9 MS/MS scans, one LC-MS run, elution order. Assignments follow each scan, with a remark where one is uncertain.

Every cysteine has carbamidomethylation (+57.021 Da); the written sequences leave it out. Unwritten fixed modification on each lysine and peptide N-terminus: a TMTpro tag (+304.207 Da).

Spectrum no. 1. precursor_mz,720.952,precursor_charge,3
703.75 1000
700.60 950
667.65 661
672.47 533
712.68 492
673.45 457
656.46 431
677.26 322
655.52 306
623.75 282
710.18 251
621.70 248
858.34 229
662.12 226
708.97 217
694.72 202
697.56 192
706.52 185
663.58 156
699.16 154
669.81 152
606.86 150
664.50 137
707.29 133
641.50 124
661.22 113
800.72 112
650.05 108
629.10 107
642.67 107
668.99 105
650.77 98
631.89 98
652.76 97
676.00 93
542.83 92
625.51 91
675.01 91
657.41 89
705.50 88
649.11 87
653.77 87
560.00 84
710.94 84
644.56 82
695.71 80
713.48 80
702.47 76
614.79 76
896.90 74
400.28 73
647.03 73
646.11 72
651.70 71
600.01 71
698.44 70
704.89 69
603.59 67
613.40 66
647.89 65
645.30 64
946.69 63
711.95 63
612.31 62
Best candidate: none found

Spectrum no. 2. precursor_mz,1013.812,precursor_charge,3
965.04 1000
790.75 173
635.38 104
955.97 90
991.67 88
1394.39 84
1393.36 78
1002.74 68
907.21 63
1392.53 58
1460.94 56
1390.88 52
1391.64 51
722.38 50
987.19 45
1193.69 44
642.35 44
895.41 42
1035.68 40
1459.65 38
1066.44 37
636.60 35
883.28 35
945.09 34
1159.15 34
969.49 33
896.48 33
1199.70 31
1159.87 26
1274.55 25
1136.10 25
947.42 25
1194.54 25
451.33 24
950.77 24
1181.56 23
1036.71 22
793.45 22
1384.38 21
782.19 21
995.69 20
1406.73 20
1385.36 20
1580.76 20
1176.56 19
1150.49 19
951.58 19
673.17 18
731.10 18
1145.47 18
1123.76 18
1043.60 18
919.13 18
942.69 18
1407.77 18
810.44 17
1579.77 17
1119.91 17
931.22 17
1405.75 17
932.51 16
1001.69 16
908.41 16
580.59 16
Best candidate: not identified

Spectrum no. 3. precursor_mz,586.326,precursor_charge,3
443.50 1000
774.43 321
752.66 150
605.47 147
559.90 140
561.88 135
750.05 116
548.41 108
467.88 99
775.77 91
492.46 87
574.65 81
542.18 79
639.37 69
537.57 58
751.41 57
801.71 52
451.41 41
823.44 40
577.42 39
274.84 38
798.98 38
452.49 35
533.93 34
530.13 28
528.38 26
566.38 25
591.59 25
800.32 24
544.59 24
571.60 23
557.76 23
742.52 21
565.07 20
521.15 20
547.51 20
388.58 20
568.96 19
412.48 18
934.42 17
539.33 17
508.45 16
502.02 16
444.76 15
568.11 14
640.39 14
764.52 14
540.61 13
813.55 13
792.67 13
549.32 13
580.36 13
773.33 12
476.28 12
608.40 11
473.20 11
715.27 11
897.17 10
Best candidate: FRPPT(+79.97)PEPK
P(correct): 50%
Assigned peaks: 451.41 = y1; 548.41 = y2; 274.84 = y2++; 774.43 = y4; 492.46 = b5++; 605.47 = b7++; 443.50 = b5-H3PO4++; 549.32 = y2 13C

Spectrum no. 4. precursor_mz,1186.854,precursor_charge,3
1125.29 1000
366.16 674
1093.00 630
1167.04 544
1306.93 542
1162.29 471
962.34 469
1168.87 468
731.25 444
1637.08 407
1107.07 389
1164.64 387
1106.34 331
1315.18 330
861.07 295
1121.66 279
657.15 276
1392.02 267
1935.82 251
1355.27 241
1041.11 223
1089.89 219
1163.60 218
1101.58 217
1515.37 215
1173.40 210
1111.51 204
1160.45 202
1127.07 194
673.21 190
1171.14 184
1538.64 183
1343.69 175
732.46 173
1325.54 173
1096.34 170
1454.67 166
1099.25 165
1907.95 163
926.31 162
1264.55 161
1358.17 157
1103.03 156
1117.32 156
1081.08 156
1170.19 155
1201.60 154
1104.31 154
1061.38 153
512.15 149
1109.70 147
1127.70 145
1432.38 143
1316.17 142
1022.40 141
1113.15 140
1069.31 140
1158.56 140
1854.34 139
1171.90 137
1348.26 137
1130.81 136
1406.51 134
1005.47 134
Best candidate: YGLLTNTEEHEEMASQDSEEET(+79.97)VFETR
P(correct): 35%
Competing matches: YGLLTNTEEHEEMASQDSEEETVFET(+79.97)R - 10%; YGLLTNTEEHEEMASQDS(+79.97)EEETVFETR - 10%
Assigned peaks, taking the likeliest candidate: 1117.32 = y18++; 1325.54 = b9; 861.07 = b12++; 926.31 = b13++; 962.34 = b14++; 1005.47 = b15++; 1069.31 = b16++; 1127.07 = b17++; 1454.67 = b22++; 1121.66 = y9-H3PO4; 1538.64 = y13-H3PO4; 1355.27 = b21-H2O++

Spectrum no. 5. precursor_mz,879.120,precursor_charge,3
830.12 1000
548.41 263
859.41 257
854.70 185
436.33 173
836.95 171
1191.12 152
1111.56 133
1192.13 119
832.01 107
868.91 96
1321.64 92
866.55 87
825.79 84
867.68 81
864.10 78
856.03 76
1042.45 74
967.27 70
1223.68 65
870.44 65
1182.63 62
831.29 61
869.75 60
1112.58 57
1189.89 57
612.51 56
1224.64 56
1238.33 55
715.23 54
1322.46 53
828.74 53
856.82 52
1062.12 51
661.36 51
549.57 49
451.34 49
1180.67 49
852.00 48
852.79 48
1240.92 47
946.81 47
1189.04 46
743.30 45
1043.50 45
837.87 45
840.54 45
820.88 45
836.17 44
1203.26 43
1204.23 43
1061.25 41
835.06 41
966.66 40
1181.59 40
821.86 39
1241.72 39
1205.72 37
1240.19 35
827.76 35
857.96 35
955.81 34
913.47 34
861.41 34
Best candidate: unidentified

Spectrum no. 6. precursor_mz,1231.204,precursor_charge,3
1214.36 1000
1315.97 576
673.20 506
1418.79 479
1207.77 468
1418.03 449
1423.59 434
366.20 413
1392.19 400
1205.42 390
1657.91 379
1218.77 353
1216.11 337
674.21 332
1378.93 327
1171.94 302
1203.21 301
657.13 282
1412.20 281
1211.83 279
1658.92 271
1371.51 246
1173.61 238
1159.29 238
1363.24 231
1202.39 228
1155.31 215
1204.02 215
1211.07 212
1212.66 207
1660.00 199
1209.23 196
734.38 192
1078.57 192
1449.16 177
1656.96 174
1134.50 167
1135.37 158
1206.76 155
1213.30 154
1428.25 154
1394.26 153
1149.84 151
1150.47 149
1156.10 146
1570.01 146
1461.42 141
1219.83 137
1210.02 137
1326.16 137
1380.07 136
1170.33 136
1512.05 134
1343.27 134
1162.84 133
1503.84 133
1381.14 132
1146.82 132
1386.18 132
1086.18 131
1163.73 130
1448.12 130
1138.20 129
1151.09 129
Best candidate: no reliable match

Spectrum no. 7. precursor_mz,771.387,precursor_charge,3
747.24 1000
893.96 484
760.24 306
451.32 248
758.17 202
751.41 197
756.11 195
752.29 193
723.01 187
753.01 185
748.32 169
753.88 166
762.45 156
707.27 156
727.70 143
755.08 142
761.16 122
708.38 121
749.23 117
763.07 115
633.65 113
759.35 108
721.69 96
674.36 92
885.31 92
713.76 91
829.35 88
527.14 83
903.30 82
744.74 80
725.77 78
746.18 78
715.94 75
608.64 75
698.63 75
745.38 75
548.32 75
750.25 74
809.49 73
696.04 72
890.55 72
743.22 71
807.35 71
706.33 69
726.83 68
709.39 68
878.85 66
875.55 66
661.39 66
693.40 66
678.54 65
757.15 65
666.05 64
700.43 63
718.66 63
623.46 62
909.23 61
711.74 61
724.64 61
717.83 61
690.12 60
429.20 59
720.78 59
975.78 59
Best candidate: no reliable match

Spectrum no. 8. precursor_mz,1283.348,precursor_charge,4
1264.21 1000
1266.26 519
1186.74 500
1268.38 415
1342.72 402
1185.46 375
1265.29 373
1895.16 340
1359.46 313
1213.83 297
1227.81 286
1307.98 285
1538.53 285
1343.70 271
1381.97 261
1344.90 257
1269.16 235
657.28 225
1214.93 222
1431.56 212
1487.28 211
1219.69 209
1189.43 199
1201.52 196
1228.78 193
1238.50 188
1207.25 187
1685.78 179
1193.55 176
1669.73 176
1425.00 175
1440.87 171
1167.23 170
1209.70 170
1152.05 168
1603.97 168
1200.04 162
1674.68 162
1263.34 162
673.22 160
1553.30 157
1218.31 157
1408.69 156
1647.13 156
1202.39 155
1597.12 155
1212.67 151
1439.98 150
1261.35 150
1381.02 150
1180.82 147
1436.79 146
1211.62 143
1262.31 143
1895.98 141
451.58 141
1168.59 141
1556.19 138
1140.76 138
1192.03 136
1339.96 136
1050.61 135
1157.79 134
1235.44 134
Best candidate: FVAISDLYEPIDDGSESQVFCSCSYDATTHFETTCNDIK
P(correct): 55%
Assigned peaks: 1431.56 = y9; 1669.73 = y11; 1227.81 = y18++; 1307.98 = y19++; 1381.02 = y20++; 1538.53 = y23++; 1674.68 = y26++; 1895.16 = y30++; 1050.61 = b7; 1213.83 = b8; 1342.72 = b9; 1185.46 = b19++; 1214.93 = b8 13C; 1343.70 = b9 13C

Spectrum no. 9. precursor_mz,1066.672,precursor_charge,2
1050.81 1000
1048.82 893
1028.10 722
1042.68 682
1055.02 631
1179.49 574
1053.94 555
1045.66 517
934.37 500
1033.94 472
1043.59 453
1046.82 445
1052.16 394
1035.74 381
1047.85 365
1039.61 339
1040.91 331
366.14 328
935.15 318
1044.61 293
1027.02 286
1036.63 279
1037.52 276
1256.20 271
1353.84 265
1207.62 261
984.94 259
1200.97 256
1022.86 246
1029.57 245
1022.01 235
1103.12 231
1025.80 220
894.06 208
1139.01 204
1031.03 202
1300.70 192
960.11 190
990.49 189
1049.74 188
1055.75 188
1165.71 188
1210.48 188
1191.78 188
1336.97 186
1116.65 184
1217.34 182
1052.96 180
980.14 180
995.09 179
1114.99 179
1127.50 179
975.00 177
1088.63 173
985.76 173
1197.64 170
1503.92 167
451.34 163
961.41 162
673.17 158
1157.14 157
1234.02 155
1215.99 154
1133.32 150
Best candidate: unassigned

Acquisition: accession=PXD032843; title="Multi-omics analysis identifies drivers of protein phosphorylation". In terms of species, the sample is from Mus musculus. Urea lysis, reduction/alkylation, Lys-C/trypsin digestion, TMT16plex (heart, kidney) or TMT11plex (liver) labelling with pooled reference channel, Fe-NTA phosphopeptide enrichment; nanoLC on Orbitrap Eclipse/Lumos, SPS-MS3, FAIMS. Conditions of this sample: strain: Collaborative Cross strains (mixed in multiplex); material: kidney; treatment: fasted 6 hours; extract: Fe-NTA phosphopeptide enrichment; multiplexed samples: male and female mice of 58 Collaborative Cross strains plus pooled reference. Cleaved with trypsin. Fragment ions were generated by CID. MS2 resolution: low (0.5 m/z tolerance).